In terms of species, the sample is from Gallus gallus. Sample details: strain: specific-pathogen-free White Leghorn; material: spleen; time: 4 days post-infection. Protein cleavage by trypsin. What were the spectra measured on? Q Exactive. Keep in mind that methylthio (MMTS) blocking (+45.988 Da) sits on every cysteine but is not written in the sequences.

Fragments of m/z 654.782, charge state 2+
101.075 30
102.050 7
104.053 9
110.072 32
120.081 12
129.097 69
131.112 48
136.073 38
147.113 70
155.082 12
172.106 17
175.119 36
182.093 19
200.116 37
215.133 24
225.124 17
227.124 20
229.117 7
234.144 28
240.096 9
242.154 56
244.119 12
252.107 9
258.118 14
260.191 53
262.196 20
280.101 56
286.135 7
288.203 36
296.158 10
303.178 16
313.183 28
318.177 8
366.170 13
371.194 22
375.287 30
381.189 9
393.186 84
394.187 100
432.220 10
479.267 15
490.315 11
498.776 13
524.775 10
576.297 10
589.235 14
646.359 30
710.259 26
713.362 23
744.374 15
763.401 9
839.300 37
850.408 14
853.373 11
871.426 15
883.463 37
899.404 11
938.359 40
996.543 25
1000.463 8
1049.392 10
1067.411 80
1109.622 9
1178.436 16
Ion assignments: 175.12 y1, 225.12 b2-NH3, 242.15 b2, 303.18 y2, 371.19 b3, 432.22 y3, 589.24 y9-H2O(2+), 710.26 y5, 839.30 y6, 938.36 y7, 1049.39 y8-H2O, 1067.41 y8, 1178.44 y9-NH3
Best hit: LQEVECEEQR
Match probability: 0.99
Could also be: none close
Modified residues: only the fixed ones
Share of listed intensity explained: 23%
Bonds covered: 7 of 9
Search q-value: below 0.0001
From protein: Sorting nexin-1 (SNX1, A0A1L1S0C5)
Position in protein: 305-314
Organism: Gallus gallus
Measured neutral mass: 1307.549 Da
Residues whose order the peaks leave open: L1-Q2, C6-E7
Further peaks fit a co-eluting peptide: QAILGIHNEVSK (2+), giving 147.11 y1, 234.14 y2, 576.30 y5, 713.36 y6, 883.46 y8, 996.54 y9